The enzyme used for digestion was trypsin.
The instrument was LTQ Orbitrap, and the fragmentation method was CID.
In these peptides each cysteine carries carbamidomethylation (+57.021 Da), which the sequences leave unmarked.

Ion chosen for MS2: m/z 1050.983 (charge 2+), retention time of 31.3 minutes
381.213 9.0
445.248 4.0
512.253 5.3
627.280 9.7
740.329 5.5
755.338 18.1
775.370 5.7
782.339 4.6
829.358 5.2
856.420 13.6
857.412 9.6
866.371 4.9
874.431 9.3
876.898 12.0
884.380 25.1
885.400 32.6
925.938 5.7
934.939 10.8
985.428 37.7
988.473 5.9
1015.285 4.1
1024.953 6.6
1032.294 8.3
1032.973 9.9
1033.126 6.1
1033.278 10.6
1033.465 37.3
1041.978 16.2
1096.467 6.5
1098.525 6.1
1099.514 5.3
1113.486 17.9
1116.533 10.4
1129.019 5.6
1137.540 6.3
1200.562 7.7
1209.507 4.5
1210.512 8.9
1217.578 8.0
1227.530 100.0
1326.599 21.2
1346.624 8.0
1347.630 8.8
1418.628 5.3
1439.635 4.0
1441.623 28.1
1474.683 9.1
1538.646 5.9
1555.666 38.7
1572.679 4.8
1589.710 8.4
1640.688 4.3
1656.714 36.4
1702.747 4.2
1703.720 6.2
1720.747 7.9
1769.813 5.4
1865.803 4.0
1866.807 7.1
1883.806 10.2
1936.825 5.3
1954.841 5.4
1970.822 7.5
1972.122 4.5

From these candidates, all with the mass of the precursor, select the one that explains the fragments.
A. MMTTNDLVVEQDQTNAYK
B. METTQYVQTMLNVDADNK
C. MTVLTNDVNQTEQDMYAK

C, that is, MTVLTNDVNQTEQDMYAK. Matched fragment ions of the b and y series: 3 for A, 3 for B and 27 for C.

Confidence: 99%
Identified fragments: 381.213 y3, 512.253 y4, 627.280 y5, 755.338 y6, 884.380 y7, 985.428 y8, 1113.486 y9, 1227.530 y10, 1326.599 y11, 1441.623 y12, 1555.666 y13, 1656.714 y14, 1769.813 y15, 885.400 y15++, 934.939 y16++, 445.248 b4, 775.370 b7, 874.431 b8, 988.473 b9, 1116.533 b10, 1217.578 b11, 1346.624 b12, 1474.683 b13, 1589.710 b14, 1720.747 b15, 1883.806 b16, 1954.841 b17, 866.371 y7-H2O, 1096.467 y9-NH3, 1210.512 y10-NH3, 1538.646 y13-NH3, 925.938 y16-H2O++, 856.420 b8-H2O, 857.412 b8-NH3, 1098.525 b10-H2O, 1099.514 b10-NH3, 1200.562 b11-NH3, 1572.679 b14-NH3, 1702.747 b15-H2O, 1703.720 b15-NH3, 1865.803 b16-H2O, 1936.825 b17-H2O, 1041.978 precursor-H2O++, 1347.630 b12 isotope, 1866.807 b16-H2O isotope